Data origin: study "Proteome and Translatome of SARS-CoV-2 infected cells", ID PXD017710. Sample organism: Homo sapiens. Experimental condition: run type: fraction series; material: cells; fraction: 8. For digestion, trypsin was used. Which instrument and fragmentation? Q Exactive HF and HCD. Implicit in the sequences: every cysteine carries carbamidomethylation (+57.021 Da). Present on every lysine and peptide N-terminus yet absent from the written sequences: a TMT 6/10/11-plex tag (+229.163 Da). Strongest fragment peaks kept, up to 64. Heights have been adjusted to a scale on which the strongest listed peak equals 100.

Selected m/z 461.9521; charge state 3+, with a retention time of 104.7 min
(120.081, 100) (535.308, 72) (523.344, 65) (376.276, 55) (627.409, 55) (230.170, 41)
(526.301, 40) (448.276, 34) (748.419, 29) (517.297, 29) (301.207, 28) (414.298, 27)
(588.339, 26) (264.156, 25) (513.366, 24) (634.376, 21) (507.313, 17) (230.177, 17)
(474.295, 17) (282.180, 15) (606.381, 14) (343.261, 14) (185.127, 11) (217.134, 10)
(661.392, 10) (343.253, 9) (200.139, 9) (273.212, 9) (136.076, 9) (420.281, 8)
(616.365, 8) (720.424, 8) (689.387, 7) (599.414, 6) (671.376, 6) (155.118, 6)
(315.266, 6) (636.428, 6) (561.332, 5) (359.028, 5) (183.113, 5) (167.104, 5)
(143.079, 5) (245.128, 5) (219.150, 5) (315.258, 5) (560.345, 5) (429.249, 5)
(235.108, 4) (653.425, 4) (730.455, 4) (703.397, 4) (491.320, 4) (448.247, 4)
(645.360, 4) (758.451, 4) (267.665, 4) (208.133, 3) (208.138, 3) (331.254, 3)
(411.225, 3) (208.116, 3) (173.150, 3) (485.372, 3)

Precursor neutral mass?
Computed: 1382.834 Da. Method: (m/z − 1.00728) × 3.

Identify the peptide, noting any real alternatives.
{"AFSVNIFK": "99%"}

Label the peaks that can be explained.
{"120.08": "imm(F)", "230.17": "intact tag", "235.11": "int(FS)", "273.21": "a1", "301.21": "b1", "376.28": "y1", "420.28": "a2", "448.28": "b2", "507.31": "a3", "517.30": "b3-H2O", "523.34": "y2", "535.31": "b3", "606.38": "a4", "616.37": "b4-H2O", "634.38": "b4", "636.43": "y3", "720.42": "a5", "748.42": "b5"}

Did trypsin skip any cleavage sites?
Zero missed sites.